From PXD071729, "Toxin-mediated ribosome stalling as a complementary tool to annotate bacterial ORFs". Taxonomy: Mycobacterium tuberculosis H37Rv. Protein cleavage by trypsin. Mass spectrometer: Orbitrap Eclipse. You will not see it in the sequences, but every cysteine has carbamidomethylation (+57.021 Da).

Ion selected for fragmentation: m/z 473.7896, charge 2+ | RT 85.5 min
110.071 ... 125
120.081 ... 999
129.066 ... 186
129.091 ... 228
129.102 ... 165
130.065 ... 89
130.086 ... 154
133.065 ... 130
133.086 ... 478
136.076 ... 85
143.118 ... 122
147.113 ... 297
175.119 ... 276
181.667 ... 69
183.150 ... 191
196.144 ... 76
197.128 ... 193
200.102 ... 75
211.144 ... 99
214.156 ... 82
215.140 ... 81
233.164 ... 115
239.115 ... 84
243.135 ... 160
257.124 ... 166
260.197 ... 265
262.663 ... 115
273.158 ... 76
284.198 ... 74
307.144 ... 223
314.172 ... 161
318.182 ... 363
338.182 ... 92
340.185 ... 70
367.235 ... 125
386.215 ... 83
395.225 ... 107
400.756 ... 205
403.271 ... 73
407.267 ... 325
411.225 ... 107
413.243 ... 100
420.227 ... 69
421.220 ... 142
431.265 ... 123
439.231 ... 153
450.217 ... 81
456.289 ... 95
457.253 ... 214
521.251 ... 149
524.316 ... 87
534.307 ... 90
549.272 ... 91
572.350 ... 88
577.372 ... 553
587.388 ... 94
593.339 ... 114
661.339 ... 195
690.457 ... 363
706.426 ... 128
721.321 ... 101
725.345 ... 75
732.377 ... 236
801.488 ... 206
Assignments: 147.113 [y1 +K]; 260.197 [y2 +L]; 407.267 [y3 +F]; 577.372 [y5 +GI]; 690.457 [y6 +L]; 129.066 [b2 +GA]; 257.124 [b3 +Q]; 129.102 [y1-H2O]; 130.086 [y1-NH3]; 801.488 [y7-NH3]; 239.115 [b3-H2O]; 284.198 [int LGI]; 318.182 [int GIF]; 431.265 [int LGIF]; 120.081 [imm(F)]
Leading candidate: GAQLGIFLK 0.50; alternatively GAQLGIFIK 0.50
Apparently also in the isolation window: IEAVPIAGFAQM[Oxidation]R, 3+, precursor 473.59. Ions: 175.119 [y1]; 243.135 [b2]; 314.172 [b3]; 413.243 [b4]; 450.217 [y3]; 521.251 [y4]; 725.345 [y6]